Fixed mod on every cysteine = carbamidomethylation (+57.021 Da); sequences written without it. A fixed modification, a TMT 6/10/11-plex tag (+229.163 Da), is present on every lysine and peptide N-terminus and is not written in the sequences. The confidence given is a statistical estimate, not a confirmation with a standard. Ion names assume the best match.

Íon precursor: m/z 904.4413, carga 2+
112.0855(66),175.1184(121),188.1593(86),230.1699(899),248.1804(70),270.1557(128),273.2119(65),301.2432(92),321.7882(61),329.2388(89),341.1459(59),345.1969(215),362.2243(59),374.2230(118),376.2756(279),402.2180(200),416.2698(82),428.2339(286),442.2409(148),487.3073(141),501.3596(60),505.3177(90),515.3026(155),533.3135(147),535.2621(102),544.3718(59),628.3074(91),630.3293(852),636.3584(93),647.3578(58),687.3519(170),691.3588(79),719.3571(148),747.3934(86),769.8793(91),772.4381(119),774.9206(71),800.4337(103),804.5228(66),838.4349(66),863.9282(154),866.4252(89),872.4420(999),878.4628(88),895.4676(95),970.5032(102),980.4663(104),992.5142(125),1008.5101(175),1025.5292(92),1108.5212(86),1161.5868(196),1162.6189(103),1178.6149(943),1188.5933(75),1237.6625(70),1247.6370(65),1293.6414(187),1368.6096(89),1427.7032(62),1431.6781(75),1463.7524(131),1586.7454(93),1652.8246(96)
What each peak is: none
Best candidate: no peptide assigned
Neutral mass: 1806.868 Da

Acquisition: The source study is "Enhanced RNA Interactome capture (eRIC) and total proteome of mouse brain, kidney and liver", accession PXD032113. Source species: Mus musculus. Ex vivo enhanced RNA interactome capture (eRIC) was used to define the RNA-bound proteomes of mouse brain, kidney and liver, comparing UV-crosslinked organ cryosections with non-crosslinked controls and with the total proteome input. Sample details: strain: C57BL/6J; genotype: wild type. Protease used: trypsin. Which instrument? Orbitrap Fusion Lumos.